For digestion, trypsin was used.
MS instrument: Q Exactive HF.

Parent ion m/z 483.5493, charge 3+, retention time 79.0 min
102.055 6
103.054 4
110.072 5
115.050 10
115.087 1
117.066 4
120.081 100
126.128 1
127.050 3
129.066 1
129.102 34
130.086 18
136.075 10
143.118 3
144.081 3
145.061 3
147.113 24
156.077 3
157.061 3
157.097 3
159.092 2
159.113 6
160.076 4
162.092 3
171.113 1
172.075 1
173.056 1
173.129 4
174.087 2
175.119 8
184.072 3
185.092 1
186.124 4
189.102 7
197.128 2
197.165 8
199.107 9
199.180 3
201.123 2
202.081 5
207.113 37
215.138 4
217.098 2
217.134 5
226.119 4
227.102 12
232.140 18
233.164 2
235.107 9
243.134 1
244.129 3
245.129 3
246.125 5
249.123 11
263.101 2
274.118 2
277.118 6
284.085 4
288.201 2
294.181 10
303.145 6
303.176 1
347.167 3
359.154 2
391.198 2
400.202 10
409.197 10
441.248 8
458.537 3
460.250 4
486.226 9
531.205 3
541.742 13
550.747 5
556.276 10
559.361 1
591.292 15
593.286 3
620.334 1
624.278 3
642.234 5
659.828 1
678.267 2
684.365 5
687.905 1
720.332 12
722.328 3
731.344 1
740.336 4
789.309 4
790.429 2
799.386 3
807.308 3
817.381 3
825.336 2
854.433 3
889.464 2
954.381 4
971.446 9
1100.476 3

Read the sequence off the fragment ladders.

The precursor ion (m/z 483.5493, charge 3+) has a neutral mass of 1447.626 Da.

y series, C-terminal residue first, counted from water plus a proton (19.018):
y1 147.113: +128.095 = K
y2 294.181: +147.068 = F
y3 441.248: +147.067 = F
y4 556.276: +115.028 = D
y5 684.365: +128.089 = K
y? 971.446: +287.081 = an open gap
Remainder from the last y ion to MH+: 477.19 = an open gap

b ladder as read from the N-terminus, with a proton (1.007) as the base:
b? 115.050: +114.043 = a mass that would fit N, or G + G
b? 202.081: +87.031 = S

Given the precursor mass, the b ion at 202.081 and the y ion at 971.446 break bonds that are 276.11 apart: a gap that could be E + F

What the steps support is [114.043 Da]S[276.11 Da][287.081 Da]KDFFK; they leave the rest open.

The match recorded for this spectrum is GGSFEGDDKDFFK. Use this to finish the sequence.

114.043: GG, 114.043 by calculation
276.11: FE, 276.111 by calculation
287.081: GDD, 287.075 by calculation
Its calculated mass is 1447.626 Da, and the precursor gives 1447.626.

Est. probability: 0.99
Labelled peaks:
- 147.113: y1 +K
- 294.181: y2 +F
- 441.248: y3 +F
- 556.276: y4 +D
- 684.365: y5 +K
- 400.202: y6 2+ +D
- 971.446: y8 +GD
- 486.226: y8 2+
- 550.747: y9 2+ +E
- 624.278: y10 2+ +F
- 115.050: b2 +GG
- 202.081: b3 +S
- 129.102: y1-H2O
- 130.086: y1-NH3
- 391.198: y6-H2O 2+
- 541.742: y9-H2O 2+
- 184.072: b3-H2O
- 174.087: a3
- 359.154: DDK internal
- 102.055: E immonium
- 120.081: F immonium
Probable second peptide in the scan: FPEMLDGR (2+, m/z 482.73): y1 175.119, y2 232.140, b2 245.129, y3 347.167, y4 460.250, y5 591.292, y6 720.332, y7 817.381